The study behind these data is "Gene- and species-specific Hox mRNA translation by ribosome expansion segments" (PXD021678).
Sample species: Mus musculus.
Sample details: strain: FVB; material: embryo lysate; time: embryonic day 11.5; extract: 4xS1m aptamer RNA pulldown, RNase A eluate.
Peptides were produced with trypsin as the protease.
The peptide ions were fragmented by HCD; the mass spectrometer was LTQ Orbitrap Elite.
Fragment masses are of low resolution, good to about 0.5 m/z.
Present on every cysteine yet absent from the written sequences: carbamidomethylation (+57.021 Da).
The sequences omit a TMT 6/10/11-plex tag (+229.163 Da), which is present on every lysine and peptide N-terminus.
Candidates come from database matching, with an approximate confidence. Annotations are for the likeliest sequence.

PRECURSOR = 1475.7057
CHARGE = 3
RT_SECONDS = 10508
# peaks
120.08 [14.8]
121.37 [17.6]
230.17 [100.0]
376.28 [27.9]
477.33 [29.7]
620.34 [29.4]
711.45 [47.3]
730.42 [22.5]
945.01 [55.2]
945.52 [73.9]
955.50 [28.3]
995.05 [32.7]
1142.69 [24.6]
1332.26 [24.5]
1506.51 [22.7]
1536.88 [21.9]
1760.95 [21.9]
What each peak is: {"y1 +K": 376.28, "y2 +T": 477.33, "y4 +SF": 711.45, "b3 +FEN": 620.34, "b6 +YGD": 955.50, "b8 2+ +KF": 730.42, "b12 2+": 945.01, "immonium F": 120.08}
Candidate peptides:
- FENYGDKFAENDVIGCFADFECGNDVELSFTK	90%
Mods: only the fixed ones
Molecular formula: C189[13C]12H293N42[15N]3O63S2
Monoisotopic mass: 4424.0862 Da
Error: +2.1 ppm
Intensity explained: 43%
Protein match: Heterogeneous nuclear ribonucleoprotein U-like protein 1 (Hnrnpul1, Q8VDM6)
Residues: 317-348
Protein's organism: Mus musculus
Precursor neutral mass: 4424.095 Da